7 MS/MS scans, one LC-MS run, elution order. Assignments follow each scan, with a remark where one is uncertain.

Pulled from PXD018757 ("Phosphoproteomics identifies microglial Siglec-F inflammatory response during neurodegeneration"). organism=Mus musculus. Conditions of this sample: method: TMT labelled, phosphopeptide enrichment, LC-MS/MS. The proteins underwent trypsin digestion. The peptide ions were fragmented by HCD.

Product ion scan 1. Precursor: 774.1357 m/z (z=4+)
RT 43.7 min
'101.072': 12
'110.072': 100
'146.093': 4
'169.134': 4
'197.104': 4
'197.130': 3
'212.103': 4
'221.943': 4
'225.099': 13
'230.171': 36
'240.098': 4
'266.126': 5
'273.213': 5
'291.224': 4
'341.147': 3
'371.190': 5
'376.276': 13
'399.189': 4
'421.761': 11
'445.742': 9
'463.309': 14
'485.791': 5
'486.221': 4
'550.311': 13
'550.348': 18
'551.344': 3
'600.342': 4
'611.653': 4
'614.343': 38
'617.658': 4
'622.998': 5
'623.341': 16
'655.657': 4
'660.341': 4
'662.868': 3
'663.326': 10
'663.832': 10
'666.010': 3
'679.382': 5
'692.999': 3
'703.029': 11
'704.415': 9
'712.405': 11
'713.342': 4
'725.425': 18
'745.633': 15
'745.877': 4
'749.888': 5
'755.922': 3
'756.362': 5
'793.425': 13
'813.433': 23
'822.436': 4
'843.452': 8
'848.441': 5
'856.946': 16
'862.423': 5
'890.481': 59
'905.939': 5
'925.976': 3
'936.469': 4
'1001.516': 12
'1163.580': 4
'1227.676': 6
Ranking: {"(+229.16)-GK(+229.16)ES(+79.97)QEQPVSDSHQQPNESSK(+229.16)": "99%"}
Residues whose order the peaks leave open: G1-Q7, P8-D11, H13-Q15
Interpreted peaks:
imm(Q) 101.072
imm(H) 110.072
int(PV-CO) 169.134
int(SH-CO) 197.104
int(PV) 197.130
int(PN) 212.103
int(SH) 225.099
whole tag 230.171
int(HQ) 266.126
int(PNE) 341.147
y1+ 376.276
int(PVSD) 399.189
b4-H3PO4++ 421.761
y6++ 445.742
y2+ 463.309
b5-H3PO4++ 485.791
int(PVSDS) 486.221
b6-H3PO4++ 550.311
y3+ 550.348
b7-H3PO4++ 614.343
b8-H3PO4++ 662.868
b7++ 663.326
b7++ isotope 663.832
y4+ 679.382
b9-H3PO4++ 712.405
b10-H3PO4++ 755.922
y5+ 793.425
b11-H3PO4++ 813.433
b12-H3PO4++ 856.946
b11++ 862.423
y6+ 890.481
b12++ 905.939
y7-NH3+ 1001.516
b7-H3PO4+ 1227.676

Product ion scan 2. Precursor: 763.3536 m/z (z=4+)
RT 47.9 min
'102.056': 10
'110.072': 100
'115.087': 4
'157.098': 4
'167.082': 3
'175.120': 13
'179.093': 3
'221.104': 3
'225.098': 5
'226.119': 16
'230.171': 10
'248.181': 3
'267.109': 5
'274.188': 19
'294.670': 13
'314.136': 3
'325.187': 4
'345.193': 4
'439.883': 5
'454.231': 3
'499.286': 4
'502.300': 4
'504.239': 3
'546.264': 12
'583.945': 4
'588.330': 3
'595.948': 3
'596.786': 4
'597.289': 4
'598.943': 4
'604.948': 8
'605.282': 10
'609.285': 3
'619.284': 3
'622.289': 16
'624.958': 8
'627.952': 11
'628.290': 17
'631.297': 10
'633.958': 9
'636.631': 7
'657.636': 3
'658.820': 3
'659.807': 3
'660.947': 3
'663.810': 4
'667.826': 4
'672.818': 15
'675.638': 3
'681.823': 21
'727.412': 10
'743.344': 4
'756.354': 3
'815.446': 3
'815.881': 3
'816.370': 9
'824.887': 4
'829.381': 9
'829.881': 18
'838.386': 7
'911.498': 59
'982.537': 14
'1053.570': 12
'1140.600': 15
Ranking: {"(+229.16)-SRDESASETS(+79.97)TPSEHSAAPSPQVEVR": "60%", "(+229.16)-SRDESASETST(+79.97)PSEHSAAPSPQVEVR": "30%", "(+229.16)-SRDESASET(+79.97)STPSEHSAAPSPQVEVR": "5%"}
Interpreted peaks, taking the likeliest candidate:
imm(E) 102.056
imm(H) 110.072
y1+ 175.120
int(HS) 225.098
int(PQ) 226.119
whole tag 230.171
int(EH) 267.109
y2+ 274.188
b3++ 294.670
int(PSE) 314.136
int(PQV) 325.187
int(PQVE) 454.231
y4+ 502.300
b8++ 546.264
b3+ 588.330
b9++ 596.786
b9++ isotope 597.289
b10-H3PO4++ 631.297
b11-H3PO4++ 681.823
y6+ 727.412
b14-H3PO4++ 838.386
y8+ 911.498
y9+ 982.537
y10+ 1053.570
y11+ 1140.600

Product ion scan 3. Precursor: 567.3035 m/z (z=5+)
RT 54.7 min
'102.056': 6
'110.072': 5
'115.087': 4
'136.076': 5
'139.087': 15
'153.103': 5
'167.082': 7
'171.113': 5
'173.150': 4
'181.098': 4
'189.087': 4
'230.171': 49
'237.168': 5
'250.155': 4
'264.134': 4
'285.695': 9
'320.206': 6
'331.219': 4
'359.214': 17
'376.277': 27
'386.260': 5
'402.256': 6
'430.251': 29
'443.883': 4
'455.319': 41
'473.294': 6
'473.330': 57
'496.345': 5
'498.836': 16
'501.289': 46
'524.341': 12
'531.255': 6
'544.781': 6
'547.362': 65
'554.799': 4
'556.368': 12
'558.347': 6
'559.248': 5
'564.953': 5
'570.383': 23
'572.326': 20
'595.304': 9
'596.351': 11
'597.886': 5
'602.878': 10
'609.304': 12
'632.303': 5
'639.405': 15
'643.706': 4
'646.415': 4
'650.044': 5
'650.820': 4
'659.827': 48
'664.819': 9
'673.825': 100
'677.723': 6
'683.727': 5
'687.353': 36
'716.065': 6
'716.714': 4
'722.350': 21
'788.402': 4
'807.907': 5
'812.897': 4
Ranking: {"(+229.16)-EAAADTSGREEPPTPK(+229.16)S(+79.97)PPK(+229.16)": "99%"}
Residues whose order the peaks leave open: S7-R9, P13-T14, P15-S17
Interpreted peaks:
imm(E) 102.056
int(TS) 189.087
whole tag 230.171
y2++ 237.168
y3++ 285.695
y4-H3PO4++ 320.206
a1+ 331.219
b1+ 359.214
y1+ 376.277
a2+ 402.256
b2+ 430.251
y2-H2O+ 455.319
a3+ 473.294
y2+ 473.330
y5-H3PO4++ 498.836
b3+ 501.289
b9++ 544.781
y6-H3PO4++ 547.362
int(TPK(+229.16)) 556.368
y3+ 570.383
b4+ 572.326
y6++ 596.351
y7-H3PO4++ 597.886
b10++ 609.304
y4-H3PO4+ 639.405
y8-H3PO4++ 646.415
b11-H2O++ 664.819
b11++ 673.825
b5+ 687.353
b12++ 722.350
b6+ 788.402

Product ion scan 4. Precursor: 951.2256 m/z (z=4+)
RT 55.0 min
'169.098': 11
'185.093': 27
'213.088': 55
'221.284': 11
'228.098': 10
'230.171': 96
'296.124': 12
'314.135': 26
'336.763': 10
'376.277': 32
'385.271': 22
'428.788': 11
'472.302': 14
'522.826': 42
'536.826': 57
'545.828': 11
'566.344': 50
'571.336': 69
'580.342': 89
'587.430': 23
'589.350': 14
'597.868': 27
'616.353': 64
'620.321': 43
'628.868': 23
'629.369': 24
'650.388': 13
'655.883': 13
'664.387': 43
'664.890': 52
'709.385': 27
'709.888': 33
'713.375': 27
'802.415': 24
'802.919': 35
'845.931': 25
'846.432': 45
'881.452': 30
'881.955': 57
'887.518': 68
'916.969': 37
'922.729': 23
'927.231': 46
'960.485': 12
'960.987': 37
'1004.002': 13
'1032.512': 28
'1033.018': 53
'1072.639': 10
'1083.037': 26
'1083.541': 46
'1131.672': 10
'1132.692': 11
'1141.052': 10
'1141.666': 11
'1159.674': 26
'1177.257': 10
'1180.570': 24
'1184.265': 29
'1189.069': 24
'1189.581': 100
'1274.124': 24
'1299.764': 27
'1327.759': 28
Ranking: {"(+229.16)-K(+229.16)LS(+79.97)SSESPAPDTGSSAASGEADTSRPGTQQK(+229.16)": "85%", "(+229.16)-K(+229.16)LSS(+79.97)SESPAPDTGSSAASGEADTSRPGTQQK(+229.16)": "10%"}
Residues whose order the peaks leave open: L2-A9, P10-D11, G19-E20, A21-D22, T23-R25, P26-Q30
Interpreted peaks, taking the likeliest candidate:
int(PA) 169.098
int(SP) 185.093
int(PD) 213.088
whole tag 230.171
int(ESP-H2O) 296.124
int(ESP) 314.135
y1+ 376.277
b3-H3PO4++ 385.271
b4-H3PO4++ 428.788
b5-H3PO4++ 472.302
b6-H3PO4++ 536.826
b7-H3PO4++ 580.342
b1+ 587.430
y9++ 616.353
b7-H2O++ 620.321
b8-H3PO4++ 628.868
b8-H3PO4++ isotope 629.369
b9-H3PO4++ 664.387
b9-H3PO4++ isotope 664.890
y11++ 709.385
y11++ isotope 709.888
b9++ 713.375
y13++ 802.415
y13++ isotope 802.919
y14++ 845.931
y14++ isotope 846.432
y15++ 881.452
y15++ isotope 881.955
y6+ 887.518
y16++ 916.969
y17++ 960.485
y18++ 1004.002
y19++ 1032.512
y19++ isotope 1033.018
b6-H3PO4+ 1072.639
y20++ 1083.037
y20++ isotope 1083.541
b7-H3PO4+ 1159.674
y22-NH3++ 1180.570
y22++ 1189.069
b9-H3PO4+ 1327.759

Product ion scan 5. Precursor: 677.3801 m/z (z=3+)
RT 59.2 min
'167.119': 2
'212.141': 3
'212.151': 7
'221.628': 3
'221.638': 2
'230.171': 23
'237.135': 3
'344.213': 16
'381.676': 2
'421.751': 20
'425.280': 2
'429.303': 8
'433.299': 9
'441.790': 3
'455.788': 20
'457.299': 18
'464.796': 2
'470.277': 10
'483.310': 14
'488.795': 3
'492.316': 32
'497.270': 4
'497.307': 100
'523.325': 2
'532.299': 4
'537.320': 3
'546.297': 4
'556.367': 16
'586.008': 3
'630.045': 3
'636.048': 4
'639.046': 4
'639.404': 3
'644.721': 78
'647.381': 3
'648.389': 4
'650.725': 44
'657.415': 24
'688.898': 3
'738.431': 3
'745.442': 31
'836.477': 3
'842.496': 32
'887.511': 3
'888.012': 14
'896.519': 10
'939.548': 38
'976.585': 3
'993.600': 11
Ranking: {"(+229.16)-NIVTPRT(+79.97)PPPSQGK(+229.16)": "95%"}
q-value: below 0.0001
Residues whose order the peaks leave open: P5-R6, S11-Q12, G13-K14
Interpreted peaks:
whole tag 230.171
b1+ 344.213
y6++ 421.751
a2+ 429.303
y2+ 433.299
b6++ 455.788
b2+ 457.299
y7++ 470.277
b7-H3PO4++ 497.307
b7++ 546.297
b3+ 556.367
b4-H2O+ 639.404
parent-H3PO4+++ 644.721
y4+ 648.389
b4+ 657.415
y11-H3PO4++ 688.898
y12-H3PO4++ 738.431
y5+ 745.442
y6+ 842.496
y7+ 939.548
b7-H3PO4+ 993.600

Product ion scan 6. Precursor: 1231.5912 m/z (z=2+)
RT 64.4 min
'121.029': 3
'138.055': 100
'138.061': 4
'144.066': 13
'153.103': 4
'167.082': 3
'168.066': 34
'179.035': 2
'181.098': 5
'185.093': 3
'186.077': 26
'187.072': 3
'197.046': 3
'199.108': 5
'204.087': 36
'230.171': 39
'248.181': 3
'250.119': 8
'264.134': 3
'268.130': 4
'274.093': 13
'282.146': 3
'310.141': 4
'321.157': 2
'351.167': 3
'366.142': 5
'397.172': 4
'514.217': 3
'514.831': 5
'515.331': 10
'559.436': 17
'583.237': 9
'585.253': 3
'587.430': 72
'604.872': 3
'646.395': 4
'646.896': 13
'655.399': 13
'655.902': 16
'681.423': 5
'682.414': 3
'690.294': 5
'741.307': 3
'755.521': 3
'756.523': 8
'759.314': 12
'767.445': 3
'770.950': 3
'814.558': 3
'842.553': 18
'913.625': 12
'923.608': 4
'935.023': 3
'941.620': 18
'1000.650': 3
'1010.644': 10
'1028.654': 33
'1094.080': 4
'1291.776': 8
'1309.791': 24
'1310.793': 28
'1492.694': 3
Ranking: {"(+229.16)-K(+229.16)PASVSPT(+79.97)TPTS(+79.97)PTEGEAS": "50%", "(+229.16)-K(+229.16)PASVSPTT(+79.97)PTS(+79.97)PTEGEAS": "30%"}
Interpreted peaks, taking the likeliest candidate:
whole tag 230.171
int(PTEGE) 514.217
a1+ 559.436
int(PTEGEA) 585.253
b1+ 587.430
b9-H3PO4++ 655.399
b9-H3PO4++ isotope 655.902
y7+ 690.294
b3+ 755.521
y8-H3PO4+ 759.314
a4+ 814.558
b4+ 842.553
a5+ 913.625
b5-H2O+ 923.608
b5+ 941.620
b6-H2O+ 1010.644
b6+ 1028.654
b9-H3PO4+ 1309.791
b9-H3PO4+ isotope 1310.793

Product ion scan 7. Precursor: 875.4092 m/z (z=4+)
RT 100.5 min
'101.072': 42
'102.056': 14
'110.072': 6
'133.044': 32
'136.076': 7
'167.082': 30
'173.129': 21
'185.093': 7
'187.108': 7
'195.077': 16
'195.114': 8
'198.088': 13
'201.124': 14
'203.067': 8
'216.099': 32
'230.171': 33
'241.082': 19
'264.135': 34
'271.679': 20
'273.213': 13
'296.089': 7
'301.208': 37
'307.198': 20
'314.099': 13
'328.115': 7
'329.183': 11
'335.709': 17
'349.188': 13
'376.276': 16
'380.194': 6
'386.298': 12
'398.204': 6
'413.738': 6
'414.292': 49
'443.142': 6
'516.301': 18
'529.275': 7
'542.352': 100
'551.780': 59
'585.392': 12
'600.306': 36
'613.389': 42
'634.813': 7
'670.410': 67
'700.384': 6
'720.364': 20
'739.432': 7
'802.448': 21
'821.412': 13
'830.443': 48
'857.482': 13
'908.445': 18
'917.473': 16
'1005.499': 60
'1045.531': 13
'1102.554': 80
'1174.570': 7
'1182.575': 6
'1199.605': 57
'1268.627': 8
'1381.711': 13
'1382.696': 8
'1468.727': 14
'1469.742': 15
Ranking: {"(+229.16)-AIQAGC(+57.02)SQEEDSVSLQSLS(+79.97)PPPSTGSLSNSR": "85%"}
Residues whose order the peaks leave open: E10-S19, G25-R31
Interpreted peaks:
imm(Q) 101.072
imm(E) 102.056
imm(C(cam)) 133.044
int(PS-H2O) 167.082
int(SL-CO) 173.129
int(PS) 185.093
int(SV) 187.108
int(PP) 195.114
int(SQ-H2O) 198.088
int(SL) 201.124
int(DS) 203.067
int(SQ) 216.099
whole tag 230.171
a1+ 273.213
b1+ 301.208
int(SLQ) 329.183
a2+ 386.298
b2+ 414.292
b3+ 542.352
y11++ 551.780
a4+ 585.392
y12++ 600.306
b4+ 613.389
y13-H3PO4++ 634.813
b5+ 670.410
y7+ 720.364
a6+ 802.448
y8+ 821.412
b6+ 830.443
y9+ 908.445
b7+ 917.473
y10+ 1005.499
b8+ 1045.531
y11+ 1102.554
b9+ 1174.570
y12-NH3+ 1182.575
y12+ 1199.605
y13-H3PO4+ 1268.627
y14-H3PO4+ 1381.711